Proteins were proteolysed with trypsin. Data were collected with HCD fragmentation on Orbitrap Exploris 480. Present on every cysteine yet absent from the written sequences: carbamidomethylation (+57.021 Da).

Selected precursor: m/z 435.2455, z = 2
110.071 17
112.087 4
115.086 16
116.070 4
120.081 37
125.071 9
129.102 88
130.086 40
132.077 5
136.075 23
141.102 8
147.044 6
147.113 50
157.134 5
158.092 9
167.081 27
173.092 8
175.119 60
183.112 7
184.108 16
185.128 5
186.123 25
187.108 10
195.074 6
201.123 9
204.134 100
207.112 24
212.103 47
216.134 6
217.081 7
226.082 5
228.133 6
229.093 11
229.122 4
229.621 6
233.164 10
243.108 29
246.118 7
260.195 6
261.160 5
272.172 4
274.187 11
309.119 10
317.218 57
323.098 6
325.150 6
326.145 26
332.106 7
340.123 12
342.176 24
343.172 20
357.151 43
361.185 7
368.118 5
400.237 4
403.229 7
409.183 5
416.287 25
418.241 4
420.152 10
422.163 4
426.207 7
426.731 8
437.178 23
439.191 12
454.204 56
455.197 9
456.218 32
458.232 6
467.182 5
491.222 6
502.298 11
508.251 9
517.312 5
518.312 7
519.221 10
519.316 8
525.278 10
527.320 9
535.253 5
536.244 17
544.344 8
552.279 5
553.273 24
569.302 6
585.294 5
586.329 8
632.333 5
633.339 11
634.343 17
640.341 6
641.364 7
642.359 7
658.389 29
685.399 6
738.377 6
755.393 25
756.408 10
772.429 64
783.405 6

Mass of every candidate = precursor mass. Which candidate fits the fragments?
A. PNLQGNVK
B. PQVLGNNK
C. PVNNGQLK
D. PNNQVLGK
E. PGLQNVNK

Answer: D

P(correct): 99%
Explained peaks: 129.102 = y1-H2O | 130.086 = y1-NH3 | 147.113 = y1 | 184.108 = a2 | 186.123 = y2-H2O | 187.108 = y2-NH3 | 195.074 = b2-NH3 | 204.134 = y2 | 212.103 = b2 | 228.133 = int QV | 229.093 = int NN | 243.108 = int NQ | 309.119 = b3-NH3 | 317.218 = y3 | 326.145 = b3 | 342.176 = int NQV | 357.151 = int NNQ | 416.287 = y4 | 426.207 = a4 | 426.731 = precursor-NH3++ | 437.178 = b4-NH3 | 454.204 = b4 | 456.218 = int NNQV | 525.278 = a5 | 527.320 = y5-NH3 | 536.244 = b5-NH3 | 544.344 = y5 | 553.273 = b5 | 641.364 = y6-NH3 | 658.389 = y6 | 772.429 = y7